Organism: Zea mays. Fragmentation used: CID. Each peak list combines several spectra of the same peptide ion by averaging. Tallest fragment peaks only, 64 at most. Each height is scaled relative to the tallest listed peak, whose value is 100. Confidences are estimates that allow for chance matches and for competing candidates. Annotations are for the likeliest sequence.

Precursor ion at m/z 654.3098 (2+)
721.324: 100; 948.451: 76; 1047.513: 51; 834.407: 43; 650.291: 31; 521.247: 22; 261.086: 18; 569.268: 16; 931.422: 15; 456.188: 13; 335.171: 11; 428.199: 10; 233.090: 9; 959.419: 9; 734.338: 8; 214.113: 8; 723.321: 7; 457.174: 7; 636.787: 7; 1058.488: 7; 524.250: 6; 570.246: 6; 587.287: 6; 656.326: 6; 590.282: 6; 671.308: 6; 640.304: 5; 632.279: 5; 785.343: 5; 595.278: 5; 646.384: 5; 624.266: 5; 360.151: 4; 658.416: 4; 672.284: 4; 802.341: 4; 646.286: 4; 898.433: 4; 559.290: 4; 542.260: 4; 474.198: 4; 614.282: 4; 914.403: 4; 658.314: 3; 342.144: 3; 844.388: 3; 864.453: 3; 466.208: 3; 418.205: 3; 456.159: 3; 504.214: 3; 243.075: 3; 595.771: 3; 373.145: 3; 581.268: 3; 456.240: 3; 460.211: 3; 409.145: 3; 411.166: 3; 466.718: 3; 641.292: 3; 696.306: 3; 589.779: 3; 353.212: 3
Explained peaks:
- VN internal, 214.113
- a2, 233.090
- b2-H2O, 243.075
- b2, 261.086
- y3, 335.171
- b3-H2O, 342.144
- b3, 360.151
- EWG internal, 373.145
- b4-H2O, 456.188
- b4-NH3, 457.174
- y8-NH3++, 466.208
- y8-NH3++ 13C, 466.718
- b4, 474.198
- y4-NH3, 504.214
- y4, 521.247
- a5, 559.290
- b5-H2O, 569.268
- b5-NH3, 570.246
- y10-NH3++, 581.268
- b5, 587.287
- y10++, 589.779
- y5-H2O, 632.279
- b6-H2O, 640.304
- b6-NH3, 641.292
- y5, 650.291
- b6, 658.314
- y6, 721.324
- y7, 834.407
- y8-NH3, 931.422
- y8, 948.451
- y9, 1047.513
Match: EMVNLAEWGMK, confident, 99%
Modifications: none; Intensity explained: 76%; Bond coverage: 8 of 10; Order not fixed by the main ion series: G9-K11